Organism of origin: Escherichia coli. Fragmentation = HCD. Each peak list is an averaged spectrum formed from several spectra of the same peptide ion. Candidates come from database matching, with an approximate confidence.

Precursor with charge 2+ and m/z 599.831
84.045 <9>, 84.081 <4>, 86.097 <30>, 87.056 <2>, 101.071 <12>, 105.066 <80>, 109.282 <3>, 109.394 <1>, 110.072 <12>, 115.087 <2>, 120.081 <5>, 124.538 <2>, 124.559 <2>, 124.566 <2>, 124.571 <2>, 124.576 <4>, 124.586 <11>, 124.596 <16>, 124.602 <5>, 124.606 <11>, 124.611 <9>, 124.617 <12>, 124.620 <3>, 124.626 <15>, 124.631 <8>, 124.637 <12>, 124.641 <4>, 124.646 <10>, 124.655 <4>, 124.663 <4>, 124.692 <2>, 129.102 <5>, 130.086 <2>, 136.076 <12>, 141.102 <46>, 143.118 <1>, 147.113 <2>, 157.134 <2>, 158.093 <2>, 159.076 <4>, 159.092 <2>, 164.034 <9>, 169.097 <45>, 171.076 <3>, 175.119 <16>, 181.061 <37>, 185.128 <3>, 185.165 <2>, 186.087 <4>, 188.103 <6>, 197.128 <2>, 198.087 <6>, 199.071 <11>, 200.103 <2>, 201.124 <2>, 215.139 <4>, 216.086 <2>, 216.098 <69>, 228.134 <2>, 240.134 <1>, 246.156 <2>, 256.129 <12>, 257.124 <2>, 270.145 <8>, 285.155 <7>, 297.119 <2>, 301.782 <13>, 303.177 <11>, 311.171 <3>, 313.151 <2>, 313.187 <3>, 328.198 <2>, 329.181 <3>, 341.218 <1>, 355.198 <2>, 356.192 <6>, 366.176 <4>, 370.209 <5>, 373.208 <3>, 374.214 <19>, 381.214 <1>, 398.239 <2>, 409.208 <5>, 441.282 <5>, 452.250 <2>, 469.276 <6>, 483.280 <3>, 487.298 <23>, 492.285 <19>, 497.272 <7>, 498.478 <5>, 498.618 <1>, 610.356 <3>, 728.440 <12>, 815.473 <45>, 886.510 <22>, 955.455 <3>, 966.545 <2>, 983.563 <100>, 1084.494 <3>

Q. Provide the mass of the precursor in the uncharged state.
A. 1197.647 Da. Working: subtract the proton mass 1.00728 from the m/z, then multiply by 2.

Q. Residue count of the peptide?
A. Length: 12 residues.

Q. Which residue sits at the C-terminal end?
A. Arginine, symbol R.

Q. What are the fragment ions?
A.
ion	m/z
imm. Q-NH3	84.045
imm. L/I	86.097
imm. Q	101.071
internal PA-CO	141.102
internal LA-CO	157.134
y1-NH3+	158.093
internal AS	159.076
internal PA	169.097
y1+	175.119
internal LA	185.128
a2+	188.103
b2-H2O+	198.087
b2-NH3+	199.071
internal AGA	200.103
b2+	216.098
y2+	246.156
internal PAS	256.129
a3+	285.155
y3+	303.177
internal SQL-H2O	311.171
b3+	313.151
internal LAGA	313.187
internal SQL	329.181
b4-H2O+	366.176
y4+	374.214
y10-H2O++	483.280
y5+	487.298
y10++	492.285
internal PASQL	497.272
internal PASQLL	610.356
y7+	728.440
y8+	815.473
y9+	886.510
y10-NH3+	966.545
y10+	983.563

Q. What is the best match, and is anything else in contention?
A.
1. SQPASQLLAGAR [high, 99%]

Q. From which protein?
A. TraK lipoprotein (traK, P41066), residues 219 to 230.

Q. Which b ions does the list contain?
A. b2 and b3.

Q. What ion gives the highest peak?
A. At m/z 983.563 the ion is y10+, which denotes the last 10 residues (PASQLLAGAR), charge 1+.

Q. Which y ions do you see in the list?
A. y1, y2, y3, y4, y5, y7, y8, y9 and y10.